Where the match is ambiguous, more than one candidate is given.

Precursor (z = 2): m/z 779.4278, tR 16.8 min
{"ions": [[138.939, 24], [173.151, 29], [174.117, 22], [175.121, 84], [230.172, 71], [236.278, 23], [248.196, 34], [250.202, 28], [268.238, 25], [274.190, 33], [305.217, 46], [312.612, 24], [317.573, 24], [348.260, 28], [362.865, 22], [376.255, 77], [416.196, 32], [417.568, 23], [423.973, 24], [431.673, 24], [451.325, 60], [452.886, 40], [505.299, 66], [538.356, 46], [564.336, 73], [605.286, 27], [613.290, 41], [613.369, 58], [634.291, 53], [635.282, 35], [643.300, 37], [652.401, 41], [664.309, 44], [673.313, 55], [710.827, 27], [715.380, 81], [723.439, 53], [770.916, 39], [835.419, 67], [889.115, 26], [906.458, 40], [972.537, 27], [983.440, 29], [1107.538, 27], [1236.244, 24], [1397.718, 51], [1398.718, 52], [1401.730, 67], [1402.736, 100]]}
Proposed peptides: {"[TMTpro]-AESNEANSK[TMTpro]": 0.99}
Mods: a TMTpro tag on the N-terminus and a TMTpro tag on K9
Molecular formula: C52[13C]14H110N14[15N]4O24
Error: +7.6 ppm
Intensity explained: 32%
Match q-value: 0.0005
Protein match: BBSome complex member BBS1 (Bbs1, Q3V3N7)
Position in protein: 14-22
Precursor neutral mass: 1556.841 Da
Order not shown by the fragments: S3-E5
What each peak is:
whole tag	305.217
a(1)+	348.260
b(1)+	376.255
y(1)+	451.325
b(2)+	505.299
y(2)+	538.356
a(3)+	564.336
y(3)+	652.401
y(4)+	723.439
prec-NH3++	770.916
b(5)+	835.419
b(6)+	906.458
b(8)+	1107.538

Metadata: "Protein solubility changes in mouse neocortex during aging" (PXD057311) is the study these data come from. Species sampled: Mus musculus. Recorded for this sample: run type: fraction series; material: neocortex; fraction: basic pH fraction 42. Proteins were proteolysed with trypsin. Measured on Orbitrap Exploris 480 (HCD).